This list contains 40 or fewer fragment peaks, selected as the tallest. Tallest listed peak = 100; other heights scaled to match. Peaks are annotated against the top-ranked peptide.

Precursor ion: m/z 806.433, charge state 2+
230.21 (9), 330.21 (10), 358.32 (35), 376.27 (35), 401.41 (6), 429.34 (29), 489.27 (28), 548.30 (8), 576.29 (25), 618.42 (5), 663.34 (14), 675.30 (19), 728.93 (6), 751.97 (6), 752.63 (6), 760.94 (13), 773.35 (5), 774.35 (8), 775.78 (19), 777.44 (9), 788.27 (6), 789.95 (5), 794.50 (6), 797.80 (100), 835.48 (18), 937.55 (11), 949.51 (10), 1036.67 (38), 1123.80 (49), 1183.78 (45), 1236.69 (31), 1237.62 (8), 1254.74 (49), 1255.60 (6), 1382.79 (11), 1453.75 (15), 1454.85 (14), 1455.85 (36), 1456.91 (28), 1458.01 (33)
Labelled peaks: 330.21 = a1 | 358.32 = b1 | 376.27 = y1 | 401.41 = a2 | 429.34 = b2 | 489.27 = y2 | 548.30 = a3 | 576.29 = b3 | 618.42 = y3 | 663.34 = b4 | 675.30 = y4 | 777.44 = b5 | 797.80 = precursor-H2O^2+ | 835.48 = y5 | 937.55 = b6 | 949.51 = y6 | 1036.67 = y7 | 1123.80 = b8 | 1183.78 = y8 | 1236.69 = b9 | 1237.62 = b9 isotope | 1254.74 = y9 | 1255.60 = y9 isotope
Peptide call: [+229.1629]-QAFSNC[+57.0215]GEIK[+229.1629] (0.99)
PTMs: a TMT 6/10/11-plex tag on the N-terminus, carbamidomethylation on C6 and a TMT 6/10/11-plex tag on K10
Formula: C64[13C]8H116N16[15N]2O21S
Backbone bonds with an ion: 9 of 9
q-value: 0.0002
Protein: Nucleolin S homeolog (PAPYR_8034, A0ABQ8UBH7)
Location: 376-385
Protein's organism: Paratrimastix pyriformis

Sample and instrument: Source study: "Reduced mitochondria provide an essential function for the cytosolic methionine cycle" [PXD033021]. The sample was prepared from Paratrimastix pyriformis. The sample: material: cells; tmt channels: differential centrifugation subcellular fractions (LOPIT). For digestion, trypsin was used. Spectra were recorded on Orbitrap Fusion using CID fragmentation. Expect fragment mass errors of up to 0.5 m/z.